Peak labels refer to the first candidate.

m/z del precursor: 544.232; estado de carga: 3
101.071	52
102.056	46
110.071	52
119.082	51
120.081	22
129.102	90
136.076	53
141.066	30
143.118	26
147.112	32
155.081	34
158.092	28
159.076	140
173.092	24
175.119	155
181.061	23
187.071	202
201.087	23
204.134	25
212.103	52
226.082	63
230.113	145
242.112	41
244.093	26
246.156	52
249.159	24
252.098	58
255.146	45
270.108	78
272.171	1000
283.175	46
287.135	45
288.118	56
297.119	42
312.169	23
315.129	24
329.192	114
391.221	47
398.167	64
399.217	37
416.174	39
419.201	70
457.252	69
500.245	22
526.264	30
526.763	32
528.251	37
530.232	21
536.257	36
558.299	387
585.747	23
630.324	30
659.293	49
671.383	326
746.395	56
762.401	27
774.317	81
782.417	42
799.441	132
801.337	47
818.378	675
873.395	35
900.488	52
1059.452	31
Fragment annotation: y1 at 175.119, y3 at 399.217, y4 at 528.251, y5 at 659.293, y6 at 774.317, y7 at 873.395, y9 at 1059.452, y9^2+ at 530.232, b2 at 244.093, b3 at 315.129, y1-NH3 at 158.092, y10-NH3^2+ at 585.747, b2-H2O at 226.082, b3-H2O at 297.119, a1 at 102.056, a3 at 287.135, Imm-Q at 101.071, Imm-H at 110.071
Peptide: ENAEQGEVDMESHR
Match confidence: very likely
Runners-up: none close
Backbone bonds with an ion: 9 of 13
Source protein: CD99 antigen (CD99, P14209)
Protein positions: 157-170
Neutral mass: 1629.674 Da
Residues whose order the peaks leave open: E1-N2, E4-Q5, G6-E7, S12-H13

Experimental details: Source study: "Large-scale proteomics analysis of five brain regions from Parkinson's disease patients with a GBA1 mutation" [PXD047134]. The sample originates from Homo sapiens. Sample details: material: brain tissue; clinical group: idiopathic Parkinson's disease. The proteins had been digested by trypsin. Precursors were fragmented using HCD; instrument: Q Exactive HF.